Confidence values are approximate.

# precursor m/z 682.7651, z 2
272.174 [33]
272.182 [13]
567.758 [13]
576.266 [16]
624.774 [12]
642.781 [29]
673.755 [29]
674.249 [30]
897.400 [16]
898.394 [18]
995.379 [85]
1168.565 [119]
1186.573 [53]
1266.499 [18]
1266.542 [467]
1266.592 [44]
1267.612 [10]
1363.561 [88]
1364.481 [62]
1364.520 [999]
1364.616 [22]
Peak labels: 272.17 = y2; 673.76 = parent-H2O^2; 674.25 = parent-NH3^2; 995.38 = b9-H3PO4; 1364.52 = parent
Top hit: RMNS(ph)TGGQT(ph)PR, probability 40%; else RMNST(ph)GGQT(ph)PR, probability 15%
Same sequence; the site is what is uncertain.
Precursor neutral mass: 1363.516 Da

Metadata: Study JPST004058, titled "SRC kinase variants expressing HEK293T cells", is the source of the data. Species of origin: Homo sapiens. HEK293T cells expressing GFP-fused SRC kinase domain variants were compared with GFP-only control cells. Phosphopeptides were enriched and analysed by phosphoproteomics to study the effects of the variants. Experimental condition: strain: HEK293T; material: cell lysate; extract: TiO2 phosphopeptide enrichment. Protein digestion was performed with trypsin.